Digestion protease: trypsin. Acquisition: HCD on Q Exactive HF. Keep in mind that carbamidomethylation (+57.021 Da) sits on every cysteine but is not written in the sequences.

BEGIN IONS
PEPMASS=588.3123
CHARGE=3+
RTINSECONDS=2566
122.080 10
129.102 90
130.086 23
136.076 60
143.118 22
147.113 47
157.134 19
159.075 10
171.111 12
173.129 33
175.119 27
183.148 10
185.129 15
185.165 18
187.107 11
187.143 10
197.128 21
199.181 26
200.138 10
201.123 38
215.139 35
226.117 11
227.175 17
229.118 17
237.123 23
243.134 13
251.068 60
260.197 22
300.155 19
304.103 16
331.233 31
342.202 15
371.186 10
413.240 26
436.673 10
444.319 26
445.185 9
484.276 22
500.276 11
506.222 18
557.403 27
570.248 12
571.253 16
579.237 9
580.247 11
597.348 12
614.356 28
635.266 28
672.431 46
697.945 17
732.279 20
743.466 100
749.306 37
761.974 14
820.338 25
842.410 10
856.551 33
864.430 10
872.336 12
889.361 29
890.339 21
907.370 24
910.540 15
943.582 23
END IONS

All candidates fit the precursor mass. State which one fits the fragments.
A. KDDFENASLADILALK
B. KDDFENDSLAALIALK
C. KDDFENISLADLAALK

A - KDDFENASLADILALK. Match counts for b and y ions: 13 for A, 8 for B and 6 for C.

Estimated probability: 99%
Fragment assignments: 147.113 [y1] | 260.197 [y2] | 331.233 [y3] | 444.319 [y4] | 557.403 [y5] | 672.431 [y6] | 743.466 [y7] | 856.551 [y8] | 943.582 [y9] | 506.222 [b4] | 635.266 [b5] | 749.306 [b6] | 907.370 [b8] | 129.102 [y1-H2O] | 130.086 [y1-NH3] | 226.117 [b2-H2O] | 732.279 [b6-NH3] | 889.361 [b8-H2O] | 445.185 [b8-H2O++] | 157.134 [int. LA-CO] | 159.075 [int. AS] | 173.129 [int. SL-CO] | 185.129 [int. LA] | 199.181 [int. IL-CO] | 201.123 [int. SL] | 227.175 [int. IL] | 229.118 [int. DI] | 300.155 [int. LAD] | 342.202 [int. DIL] | 413.240 [int. LADI]